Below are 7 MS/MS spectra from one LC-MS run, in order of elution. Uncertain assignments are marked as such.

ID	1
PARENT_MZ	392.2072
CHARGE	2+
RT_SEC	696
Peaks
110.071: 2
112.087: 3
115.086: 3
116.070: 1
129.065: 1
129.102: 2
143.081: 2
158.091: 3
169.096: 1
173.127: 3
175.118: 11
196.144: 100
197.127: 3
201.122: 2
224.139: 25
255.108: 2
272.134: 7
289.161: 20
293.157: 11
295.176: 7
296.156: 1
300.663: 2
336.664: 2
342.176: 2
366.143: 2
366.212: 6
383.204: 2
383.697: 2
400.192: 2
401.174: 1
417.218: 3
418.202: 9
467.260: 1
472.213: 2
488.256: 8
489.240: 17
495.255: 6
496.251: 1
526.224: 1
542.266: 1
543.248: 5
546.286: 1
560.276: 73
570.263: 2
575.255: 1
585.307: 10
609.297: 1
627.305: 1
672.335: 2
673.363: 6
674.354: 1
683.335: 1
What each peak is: no assignments
Peptide call: none found

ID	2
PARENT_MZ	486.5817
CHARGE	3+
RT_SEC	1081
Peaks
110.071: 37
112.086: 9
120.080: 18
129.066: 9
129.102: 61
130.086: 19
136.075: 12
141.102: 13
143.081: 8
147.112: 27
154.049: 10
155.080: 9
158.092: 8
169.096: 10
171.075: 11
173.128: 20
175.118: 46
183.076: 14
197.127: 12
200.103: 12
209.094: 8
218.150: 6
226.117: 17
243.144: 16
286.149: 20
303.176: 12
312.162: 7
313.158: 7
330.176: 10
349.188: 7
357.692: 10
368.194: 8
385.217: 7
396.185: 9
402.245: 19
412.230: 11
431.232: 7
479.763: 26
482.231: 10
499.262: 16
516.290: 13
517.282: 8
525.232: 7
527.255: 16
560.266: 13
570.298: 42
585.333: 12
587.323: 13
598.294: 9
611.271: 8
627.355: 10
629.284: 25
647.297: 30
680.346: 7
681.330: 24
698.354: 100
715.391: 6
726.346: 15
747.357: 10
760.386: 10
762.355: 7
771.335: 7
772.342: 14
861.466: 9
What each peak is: no assignments
Peptide call: no reliable match

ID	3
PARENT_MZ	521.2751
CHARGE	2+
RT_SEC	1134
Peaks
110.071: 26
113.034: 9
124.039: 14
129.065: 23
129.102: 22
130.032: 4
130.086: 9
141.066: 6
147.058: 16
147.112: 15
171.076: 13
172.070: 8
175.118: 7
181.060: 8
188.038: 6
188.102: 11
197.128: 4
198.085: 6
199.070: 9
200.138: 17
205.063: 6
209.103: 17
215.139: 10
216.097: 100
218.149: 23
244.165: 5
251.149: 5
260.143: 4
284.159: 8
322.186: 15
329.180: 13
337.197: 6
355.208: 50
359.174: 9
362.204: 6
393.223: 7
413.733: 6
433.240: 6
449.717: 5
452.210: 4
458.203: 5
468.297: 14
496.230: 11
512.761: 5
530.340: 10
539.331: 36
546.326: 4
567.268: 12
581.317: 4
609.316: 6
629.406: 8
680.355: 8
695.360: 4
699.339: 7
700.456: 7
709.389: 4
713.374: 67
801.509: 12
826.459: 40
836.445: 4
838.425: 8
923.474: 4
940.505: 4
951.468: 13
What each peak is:
mz,ion
147.112,y1
218.149,y2
355.208,y3
468.297,y4
539.331,y5
713.374,y6
826.459,y7
413.733,y7++
940.505,y8
216.097,b2
329.180,b3
129.102,y1-H2O
130.086,y1-NH3
200.138,y2-H2O
337.197,y3-H2O
923.474,y8-NH3
198.085,b2-H2O
199.070,b2-NH3
188.102,a2
512.761,prec-NH3++
209.103,internal-HA
251.149,internal-IH
322.186,internal-AIH
359.174,internal-LC[+71.0371]A
393.223,internal-AIHA
496.230,internal-C[+71.0371]AIH
110.071,immonium H
Peptide call: TNLC[+71.0371]AIHAK, probability 90%

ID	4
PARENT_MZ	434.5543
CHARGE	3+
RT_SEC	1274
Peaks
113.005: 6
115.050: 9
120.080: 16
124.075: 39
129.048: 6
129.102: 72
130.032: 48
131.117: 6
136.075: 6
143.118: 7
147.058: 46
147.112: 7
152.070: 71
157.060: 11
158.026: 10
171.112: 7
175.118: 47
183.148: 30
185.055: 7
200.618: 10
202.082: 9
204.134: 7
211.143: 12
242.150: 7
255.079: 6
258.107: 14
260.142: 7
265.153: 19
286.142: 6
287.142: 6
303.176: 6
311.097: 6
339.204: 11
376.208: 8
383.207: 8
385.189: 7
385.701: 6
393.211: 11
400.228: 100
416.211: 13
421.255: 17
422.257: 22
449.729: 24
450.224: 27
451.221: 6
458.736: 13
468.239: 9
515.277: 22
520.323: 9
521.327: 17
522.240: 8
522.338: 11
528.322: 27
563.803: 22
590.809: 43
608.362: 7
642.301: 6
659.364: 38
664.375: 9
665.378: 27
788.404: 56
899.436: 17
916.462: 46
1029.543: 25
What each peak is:
mz,ion
175.118,y1
303.176,y2
400.228,y3
200.618,y3++
528.322,y4
659.364,y5
788.404,y6
916.462,y7
458.736,y7++
1029.543,y8
515.277,y8++
563.803,y9++
385.189,b3
385.701,y6-H2O++
899.436,y7-NH3
449.729,y7-H2O++
450.224,y7-NH3++
147.058,a1
183.148,internal-PL-CO
211.143,internal-PL
242.150,internal-LQ
258.107,internal-QE
260.142,internal-MK
339.204,internal-PLQ
Peptide call: C[+71.0371]PLQEMKPQR at M+1, probability 90%

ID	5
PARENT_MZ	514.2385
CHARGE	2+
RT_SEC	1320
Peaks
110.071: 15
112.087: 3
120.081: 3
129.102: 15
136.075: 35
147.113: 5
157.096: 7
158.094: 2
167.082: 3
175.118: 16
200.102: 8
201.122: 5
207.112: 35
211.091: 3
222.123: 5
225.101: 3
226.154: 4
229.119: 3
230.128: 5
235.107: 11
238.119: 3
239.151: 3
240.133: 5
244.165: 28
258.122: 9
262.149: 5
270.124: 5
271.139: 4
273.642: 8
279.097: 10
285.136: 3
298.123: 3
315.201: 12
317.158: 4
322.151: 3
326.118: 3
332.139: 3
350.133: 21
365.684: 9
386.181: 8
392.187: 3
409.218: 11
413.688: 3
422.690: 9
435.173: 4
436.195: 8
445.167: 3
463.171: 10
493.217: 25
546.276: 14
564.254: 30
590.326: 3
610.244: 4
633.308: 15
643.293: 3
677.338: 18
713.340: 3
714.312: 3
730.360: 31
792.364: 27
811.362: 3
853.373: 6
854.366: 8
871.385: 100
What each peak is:
mz,ion
175.118,y1
436.195,y3
493.217,y4
564.254,y5
677.338,y6
792.364,y7
235.107,b2
350.133,b3
158.094,y1-NH3
332.139,y2-NH3
207.112,a2
112.087,immonium R-NH3
136.075,immonium Y
Peptide call: AYDLAGSC[+71.0371]R at M+1, probability 90%

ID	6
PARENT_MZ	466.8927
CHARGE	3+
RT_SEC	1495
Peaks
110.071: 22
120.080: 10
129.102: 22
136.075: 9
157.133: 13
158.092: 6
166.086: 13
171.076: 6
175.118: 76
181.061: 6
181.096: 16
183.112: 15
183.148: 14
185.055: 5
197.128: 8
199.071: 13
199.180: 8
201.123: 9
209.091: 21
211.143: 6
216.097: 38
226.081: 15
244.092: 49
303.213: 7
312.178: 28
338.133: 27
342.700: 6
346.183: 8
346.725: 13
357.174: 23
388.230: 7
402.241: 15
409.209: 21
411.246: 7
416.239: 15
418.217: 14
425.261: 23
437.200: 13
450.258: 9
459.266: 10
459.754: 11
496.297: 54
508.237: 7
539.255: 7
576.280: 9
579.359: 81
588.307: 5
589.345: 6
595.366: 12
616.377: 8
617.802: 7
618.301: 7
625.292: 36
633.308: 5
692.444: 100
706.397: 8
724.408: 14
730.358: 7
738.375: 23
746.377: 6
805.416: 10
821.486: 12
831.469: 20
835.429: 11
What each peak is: no assignments
Peptide call: no peptide assigned

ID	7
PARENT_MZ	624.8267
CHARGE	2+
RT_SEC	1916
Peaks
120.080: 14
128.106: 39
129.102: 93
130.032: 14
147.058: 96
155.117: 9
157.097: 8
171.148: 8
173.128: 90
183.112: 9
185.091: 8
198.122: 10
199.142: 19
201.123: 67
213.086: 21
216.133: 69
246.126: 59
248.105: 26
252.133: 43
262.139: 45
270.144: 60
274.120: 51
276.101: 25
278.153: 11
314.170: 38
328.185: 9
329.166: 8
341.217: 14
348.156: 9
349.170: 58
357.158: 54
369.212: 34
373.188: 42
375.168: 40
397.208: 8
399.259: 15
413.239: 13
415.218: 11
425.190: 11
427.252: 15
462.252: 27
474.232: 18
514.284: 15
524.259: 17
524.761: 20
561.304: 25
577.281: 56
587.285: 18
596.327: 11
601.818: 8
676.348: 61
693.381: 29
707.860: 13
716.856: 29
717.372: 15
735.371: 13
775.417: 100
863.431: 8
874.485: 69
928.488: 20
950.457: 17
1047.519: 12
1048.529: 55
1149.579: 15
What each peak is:
mz,ion
262.139,y2
349.170,y3
462.252,y4
577.281,y5
676.348,y6
775.417,y7
874.485,y8
1048.529,y9
1149.579,y10
201.123,b2
375.168,b3
474.232,b4
183.112,b2-H2O
357.158,b3-H2O
173.128,a2
171.148,internal-VV-CO
198.122,internal-SK-H2O
199.142,internal-VV
216.133,internal-SK
246.126,internal-C[+71.0371]V-CO
248.105,internal-TC[+71.0371]-CO
274.120,internal-C[+71.0371]V
276.101,internal-TC[+71.0371]
314.170,internal-VVD
328.185,internal-VDI
373.188,internal-C[+71.0371]VV
413.239,internal-VVVD
415.218,internal-VDIS
427.252,internal-VVDI
Peptide call: VTC[+71.0371]VVVDISKD, probability 90%

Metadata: Material from Homo sapiens was analysed. Sample conditions: strain: A549; material: cell lysate immunoprecipitate; genotype: FGFR3 overexpression; extract: anti-FLAG immunoprecipitation. The sample was digested using trypsin. How were the spectra acquired? On Orbitrap Exploris 480, using HCD.